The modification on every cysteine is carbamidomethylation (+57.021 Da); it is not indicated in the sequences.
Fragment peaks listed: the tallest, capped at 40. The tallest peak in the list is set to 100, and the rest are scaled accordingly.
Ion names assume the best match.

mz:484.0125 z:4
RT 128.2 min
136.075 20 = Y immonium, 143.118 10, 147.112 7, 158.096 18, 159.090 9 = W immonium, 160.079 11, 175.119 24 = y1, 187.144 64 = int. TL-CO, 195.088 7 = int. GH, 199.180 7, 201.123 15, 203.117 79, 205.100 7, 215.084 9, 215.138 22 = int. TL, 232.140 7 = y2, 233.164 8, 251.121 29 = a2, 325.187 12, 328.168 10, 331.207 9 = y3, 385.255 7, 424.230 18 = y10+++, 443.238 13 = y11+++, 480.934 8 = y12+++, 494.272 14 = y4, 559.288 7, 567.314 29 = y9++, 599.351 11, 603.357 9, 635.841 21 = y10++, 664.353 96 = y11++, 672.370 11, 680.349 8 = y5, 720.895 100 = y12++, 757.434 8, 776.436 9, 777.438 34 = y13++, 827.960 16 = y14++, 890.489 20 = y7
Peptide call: FMTLLGHSRPIWYVGR
Estimated confidence: high, 99%
Calculated mass: 1932.0192 Da
Precursor mass error: +0.9 ppm
Neutral mass: 1932.021 Da
Order not fixed by the main ion series: F1-M2, S8-R9, P10-I11

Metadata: Source species: Mus musculus. Recorded for this sample: genotype: wild type. Cleavage enzyme: trypsin. Tandem mass spectra were obtained on Q Exactive Plus by means of HCD fragmentation.